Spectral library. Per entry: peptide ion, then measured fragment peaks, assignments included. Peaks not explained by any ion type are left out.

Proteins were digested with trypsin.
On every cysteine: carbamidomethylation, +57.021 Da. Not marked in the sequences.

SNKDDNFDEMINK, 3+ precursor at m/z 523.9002
120.081 100 Imm-F
129.103 33 y1-18
130.087 7 y1-17
147.113 11 y1
185.056 6 b2-17
202.082 10 b2
217.081 5 internal DE-28
228.134 5 internal IN
243.146 8 y2-18
244.129 15 y2-17
245.077 15 internal DE
261.156 63 y2
263.103 9 internal FD
374.240 35 y3
376.117 17 internal DEM
428.180 5 b4-17
445.204 7 b4
473.199 6 internal NKDD
505.281 35 y4
542.221 5 b5-18
543.209 7 b5-17
560.231 13 b5
616.312 16 y5-18
634.323 42 y5
657.248 19 b6-17
674.274 35 b6
731.339 7 y6-18
749.350 58 y6
896.419 6 y7
Reliability: very strong, 99%

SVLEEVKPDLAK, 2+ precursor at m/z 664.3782
129.103 25 y1-18
130.086 14 y1-17
147.113 24 y1
159.113 100 a2
187.108 46 b2
215.139 9 internal LE-28
218.150 11 y2
243.134 20 internal LE
259.092 5 internal EE
300.192 16 b3
326.172 5 internal PDL
331.234 17 y3
372.176 14 internal LEE
397.210 7 internal PDLA
429.235 10 b4
441.260 4 y8-18^2
471.243 5 internal VLEE
505.779 5 y9-18^2
514.786 7 y9^2
525.305 10 y5-18
540.269 4 b5-18
543.314 50 y5
558.277 7 b5
571.327 34 y10^2
657.347 3 b6
671.409 26 y6
770.480 23 y7
881.510 5 y8-18
899.520 26 y8
997.528 6 b9
1010.555 6 y9-18
1028.564 31 y9
1141.647 18 y10
Reliability: very strong, 99%

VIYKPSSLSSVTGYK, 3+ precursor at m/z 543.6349
129.102 100 y1-18
130.086 15 y1-17
136.076 82 Imm-Y
147.113 32 y1
185.165 98 a2
201.124 68 internal SL
213.160 21 b2
249.160 59 internal IY-28
258.144 14 internal VTG
277.154 16 internal IY
292.166 42 y2-18
367.197 15 y3
468.244 35 y4
563.290 19 y11^2
567.312 17 y5
627.342 10 y12^2
654.347 33 y6
741.378 72 y7
757.432 13 b7-18
775.435 19 b7
941.496 11 y9
1125.578 89 y11
Reliability: very strong, 99%

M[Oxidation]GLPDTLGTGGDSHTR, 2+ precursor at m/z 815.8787
141.067 5 b2-64
205.064 37 b2
213.087 4 internal PD
254.150 18 b3-64
290.153 6 a3
296.126 3 internal PDT-18
300.138 3 b3-18
314.135 4 internal PDT
318.148 79 b3
500.260 24 y4
648.301 13 y13-18^2
657.311 20 y13^2
729.331 15 y7
830.378 6 y8
887.396 52 y9
1000.475 17 y10
1101.533 18 y11
1295.599 4 y13-18
1313.609 100 y13
Reliability: very strong, 99%